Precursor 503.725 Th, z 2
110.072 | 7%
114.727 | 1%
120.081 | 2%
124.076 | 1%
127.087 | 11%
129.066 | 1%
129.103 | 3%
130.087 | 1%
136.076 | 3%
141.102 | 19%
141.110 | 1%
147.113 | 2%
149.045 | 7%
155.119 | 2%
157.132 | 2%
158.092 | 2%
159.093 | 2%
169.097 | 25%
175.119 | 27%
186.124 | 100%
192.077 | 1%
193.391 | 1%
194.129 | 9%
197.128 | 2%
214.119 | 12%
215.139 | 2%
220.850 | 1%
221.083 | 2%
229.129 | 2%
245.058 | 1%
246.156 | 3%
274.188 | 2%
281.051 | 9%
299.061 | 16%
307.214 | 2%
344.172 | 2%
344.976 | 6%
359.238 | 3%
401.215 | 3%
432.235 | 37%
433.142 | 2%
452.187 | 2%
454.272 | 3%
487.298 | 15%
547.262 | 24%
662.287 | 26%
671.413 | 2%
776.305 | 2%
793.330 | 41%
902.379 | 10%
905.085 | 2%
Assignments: 158.09 is y1-NH3; 159.09 is imm(W); 175.12 is y1; 186.12 is a2; 214.12 is b2; 344.17 is y2-NH3; 432.24 is y3; 433.14 is int. MN(+0.98)DA; 547.26 is y4; 662.29 is y5; 776.31 is y6-NH3; 793.33 is y6
Top candidate: NVMN(+0.98)DAWR 0.99
Modified residues: deamidation on N4
Calculated mass: 1005.4338 Da
Bonds covered: 5 of 7
From protein: Insulin-degrading enzyme (IDE, P14735)
Location: 193-200
Organism: Homo sapiens
Measured neutral mass: 1005.435 Da
Residues whose order the peaks leave open: N1-V2, A6-W7

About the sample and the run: The sample analysed here came from Homo sapiens. Digestion: trypsin. Fragmentation technique: HCD.